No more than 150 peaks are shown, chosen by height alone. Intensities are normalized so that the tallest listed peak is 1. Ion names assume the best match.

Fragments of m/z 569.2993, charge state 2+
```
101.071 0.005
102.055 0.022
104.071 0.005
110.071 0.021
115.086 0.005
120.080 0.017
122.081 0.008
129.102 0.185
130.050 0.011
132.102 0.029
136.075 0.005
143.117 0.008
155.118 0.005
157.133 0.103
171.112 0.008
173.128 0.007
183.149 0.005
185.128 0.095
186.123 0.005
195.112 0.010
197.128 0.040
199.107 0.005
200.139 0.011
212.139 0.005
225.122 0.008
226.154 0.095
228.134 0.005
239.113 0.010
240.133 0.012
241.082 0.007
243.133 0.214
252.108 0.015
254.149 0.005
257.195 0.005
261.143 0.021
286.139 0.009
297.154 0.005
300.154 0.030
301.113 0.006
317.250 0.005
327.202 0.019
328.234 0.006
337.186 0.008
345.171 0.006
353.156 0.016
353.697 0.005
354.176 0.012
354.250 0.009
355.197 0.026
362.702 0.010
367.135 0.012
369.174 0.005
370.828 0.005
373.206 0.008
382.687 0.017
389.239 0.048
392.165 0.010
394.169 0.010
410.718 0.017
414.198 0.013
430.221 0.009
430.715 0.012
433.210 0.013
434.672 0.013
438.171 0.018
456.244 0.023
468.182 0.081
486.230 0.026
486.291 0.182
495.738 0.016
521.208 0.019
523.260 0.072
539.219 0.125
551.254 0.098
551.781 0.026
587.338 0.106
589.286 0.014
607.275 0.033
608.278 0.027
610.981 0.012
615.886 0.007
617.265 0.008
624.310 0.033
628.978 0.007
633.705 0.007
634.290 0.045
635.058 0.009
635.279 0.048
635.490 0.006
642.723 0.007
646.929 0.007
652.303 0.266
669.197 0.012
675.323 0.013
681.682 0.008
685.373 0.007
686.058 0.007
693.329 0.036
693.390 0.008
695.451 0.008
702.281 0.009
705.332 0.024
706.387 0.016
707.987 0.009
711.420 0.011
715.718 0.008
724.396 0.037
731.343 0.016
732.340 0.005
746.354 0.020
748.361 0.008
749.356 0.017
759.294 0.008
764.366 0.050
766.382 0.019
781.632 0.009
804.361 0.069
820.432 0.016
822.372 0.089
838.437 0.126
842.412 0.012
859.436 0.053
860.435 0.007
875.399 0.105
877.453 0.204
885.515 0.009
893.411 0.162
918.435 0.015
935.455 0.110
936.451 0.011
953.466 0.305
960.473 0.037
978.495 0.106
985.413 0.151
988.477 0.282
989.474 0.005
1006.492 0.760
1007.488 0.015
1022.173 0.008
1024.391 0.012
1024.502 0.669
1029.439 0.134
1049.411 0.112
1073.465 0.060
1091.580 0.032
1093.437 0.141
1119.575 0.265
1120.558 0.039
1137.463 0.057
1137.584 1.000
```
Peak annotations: imm. E (102.055), imm. H (110.071), y1 (132.102), a2 (157.133), TP-CO internal (171.112), b2 (185.128), TP internal (199.107), PK internal (226.154), HT internal (239.113), y2-H2O (243.133), NH internal (252.108), y2 (261.143), b3 (300.154), ADN internal (301.113), TPK internal (327.202), PKE-H2O internal (337.186), NHT internal (353.156), y6-H2O^2+ (353.697), PKE internal (355.197), y6^2+ (362.702), DNH internal (367.135), y3 (389.239), y7-H2O^2+ (410.718), b4 (414.198), b8-H2O^2+ (430.221), b8-NH3^2+ (430.715), ADNH internal (438.171), TPKE internal (456.244), DNHT internal (468.182), y4 (486.291), a5 (523.260), b5 (551.254), y5 (587.338), a6 (624.310), b6-H2O (634.290), b6-NH3 (635.279), b6 (652.303), y6-H2O (706.387), y6 (724.396), b7-H2O (731.343), b7-H2O isotope (732.340), b7 (749.356), y7-H2O (820.432), y7 (838.437), b8-H2O (859.436), b8-H2O isotope (860.435), b8 (877.453), y8-H2O (935.455), y8-H2O isotope (936.451), y8 (953.466), a9 (978.495), b9-H2O (988.477), b9-H2O isotope (989.474), b9 (1006.492), b9 isotope (1007.488), y9 (1024.502), precursor (1137.584)
Match: IADNHTPKEL 0.99
Modified residues: none
Error: +1.3 ppm
Share of listed intensity explained: 68%
Source protein: Small ubiquitin-related modifier 1 (SUMO1, P63165)
Protein positions: 71-80
Observed mass: 1136.584 Da
Order not fixed by the main ion series: none

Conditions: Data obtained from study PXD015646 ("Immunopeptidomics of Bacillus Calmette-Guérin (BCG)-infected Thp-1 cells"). Recorded for this sample: organism: Homo sapiens infected with Mycobacterium bovis BCG; strain: THP-1; material: macrophage-like cells (PMA-differentiated); treatment: infection with BCG-GFP; extract: HLA class I-bound peptides (W6/32 immunoprecipitation); fraction: pooled odd HPLC fractions. No protease was added before measurement. Run on Orbitrap Fusion Lumos.